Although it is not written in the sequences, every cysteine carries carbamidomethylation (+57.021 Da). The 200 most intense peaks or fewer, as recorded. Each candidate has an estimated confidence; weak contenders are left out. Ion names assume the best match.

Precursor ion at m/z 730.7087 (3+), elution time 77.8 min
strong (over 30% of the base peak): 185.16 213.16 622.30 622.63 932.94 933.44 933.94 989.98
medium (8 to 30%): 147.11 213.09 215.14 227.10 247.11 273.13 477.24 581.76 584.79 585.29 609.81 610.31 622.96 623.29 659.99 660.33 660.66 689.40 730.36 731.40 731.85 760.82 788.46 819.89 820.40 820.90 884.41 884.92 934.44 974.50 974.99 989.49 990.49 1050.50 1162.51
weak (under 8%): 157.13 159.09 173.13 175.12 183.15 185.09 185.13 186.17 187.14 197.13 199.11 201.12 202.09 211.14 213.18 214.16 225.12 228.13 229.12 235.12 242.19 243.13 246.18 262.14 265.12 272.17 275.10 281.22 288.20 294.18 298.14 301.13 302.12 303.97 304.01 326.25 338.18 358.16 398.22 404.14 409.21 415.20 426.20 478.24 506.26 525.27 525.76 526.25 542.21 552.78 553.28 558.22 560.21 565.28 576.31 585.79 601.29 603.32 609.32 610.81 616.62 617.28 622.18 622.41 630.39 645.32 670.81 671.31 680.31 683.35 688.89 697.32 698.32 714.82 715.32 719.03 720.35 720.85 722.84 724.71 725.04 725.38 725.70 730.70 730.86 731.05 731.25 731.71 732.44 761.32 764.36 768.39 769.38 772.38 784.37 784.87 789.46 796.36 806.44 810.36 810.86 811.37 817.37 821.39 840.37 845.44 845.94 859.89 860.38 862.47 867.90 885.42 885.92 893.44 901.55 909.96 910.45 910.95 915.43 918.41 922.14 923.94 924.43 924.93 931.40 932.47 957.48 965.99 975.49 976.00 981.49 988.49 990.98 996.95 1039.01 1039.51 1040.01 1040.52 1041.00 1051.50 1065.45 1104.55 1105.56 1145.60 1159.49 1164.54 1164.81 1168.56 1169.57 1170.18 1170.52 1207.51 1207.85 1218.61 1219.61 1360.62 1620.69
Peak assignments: no assignments
Call: not identified
Neutral mass: 2189.104 Da

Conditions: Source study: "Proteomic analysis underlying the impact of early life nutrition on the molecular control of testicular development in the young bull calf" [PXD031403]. Origin (species): Bos taurus. Sample details: material: testes parenchyma. The proteins underwent trypsin digestion. MS2 spectra: HCD, acquired on Q Exactive.